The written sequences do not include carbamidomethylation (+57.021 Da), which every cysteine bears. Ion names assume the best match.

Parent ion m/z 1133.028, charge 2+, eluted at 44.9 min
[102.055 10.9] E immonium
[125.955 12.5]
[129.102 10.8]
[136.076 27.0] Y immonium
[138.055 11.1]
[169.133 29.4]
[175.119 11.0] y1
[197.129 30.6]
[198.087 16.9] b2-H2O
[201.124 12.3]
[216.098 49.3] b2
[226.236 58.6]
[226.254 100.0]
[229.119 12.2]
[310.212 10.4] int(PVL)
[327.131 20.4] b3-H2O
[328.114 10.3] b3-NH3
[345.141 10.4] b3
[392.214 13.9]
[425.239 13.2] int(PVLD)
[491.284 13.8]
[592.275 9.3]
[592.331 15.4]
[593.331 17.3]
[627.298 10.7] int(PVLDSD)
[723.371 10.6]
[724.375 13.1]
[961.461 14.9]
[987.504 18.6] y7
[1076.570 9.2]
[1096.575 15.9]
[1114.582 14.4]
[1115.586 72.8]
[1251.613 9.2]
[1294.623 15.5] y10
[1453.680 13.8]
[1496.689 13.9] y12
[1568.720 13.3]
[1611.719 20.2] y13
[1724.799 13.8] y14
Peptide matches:
1. NTEPVLDSDGSYFMYSK[+43.0058]LR (35%)

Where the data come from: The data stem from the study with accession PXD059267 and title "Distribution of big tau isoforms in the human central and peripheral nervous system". Sample from Homo sapiens. Digestion enzyme: trypsin. Run on Orbitrap Exploris 480, fragmented with HCD.